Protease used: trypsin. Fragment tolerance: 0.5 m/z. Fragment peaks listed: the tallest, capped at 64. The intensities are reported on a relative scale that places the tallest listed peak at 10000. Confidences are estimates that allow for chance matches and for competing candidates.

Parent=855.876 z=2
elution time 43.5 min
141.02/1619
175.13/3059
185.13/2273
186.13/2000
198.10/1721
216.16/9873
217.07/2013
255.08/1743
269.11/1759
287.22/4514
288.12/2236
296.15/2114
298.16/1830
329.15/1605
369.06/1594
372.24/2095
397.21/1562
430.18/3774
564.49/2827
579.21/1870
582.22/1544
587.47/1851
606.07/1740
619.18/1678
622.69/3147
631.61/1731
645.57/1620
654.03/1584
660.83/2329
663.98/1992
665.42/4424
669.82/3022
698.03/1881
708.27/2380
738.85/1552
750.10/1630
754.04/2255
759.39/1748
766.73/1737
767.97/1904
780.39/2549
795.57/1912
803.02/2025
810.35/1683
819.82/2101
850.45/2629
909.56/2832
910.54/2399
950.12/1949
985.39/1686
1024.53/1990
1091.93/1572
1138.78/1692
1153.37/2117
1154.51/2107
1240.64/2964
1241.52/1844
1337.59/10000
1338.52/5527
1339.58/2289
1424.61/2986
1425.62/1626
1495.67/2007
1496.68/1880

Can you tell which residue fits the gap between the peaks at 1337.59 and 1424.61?
Delta = 87.02; match: serine (S) (residue mass 87.03).

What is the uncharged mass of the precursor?
The calculation (m/z − 1.00728) × 2 returns 1709.737 Da.

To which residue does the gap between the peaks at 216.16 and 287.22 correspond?
A difference of 71.06 is observed; it matches alanine (A), residue mass 71.04.

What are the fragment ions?
175.13 (y1 +R); 564.49 (y4 +FEL); 665.42 (y5 +T); 780.39 (y6 +D); 909.56 (y7 +E); 1024.53 (y8 +D); 1240.64 (y10 +SE); 1337.59 (y11 +P); 1424.61 (y12 +S); 1495.67 (y13 +A); 216.16 (b2 +SQ); 287.22 (b3 +A); 198.10 (b2-H2O); 269.11 (b3-H2O); 1241.52 (y10 iso1); 1338.52 (y11 iso1); 1425.62 (y12 iso1); 1496.68 (y13 iso1)

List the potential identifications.
SQASPSEDEDTFELR
Est. probability: 0.99

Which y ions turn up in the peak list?
y1, y4, y5, y6, y7, y8, y10, y11, y12 and y13.

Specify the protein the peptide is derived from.
BTB/POZ domain-containing adapter for CUL3-mediated RhoA degradation protein 2 (Tnfaip1, O70479), residues 275 to 289.

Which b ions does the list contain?
b2 and b3.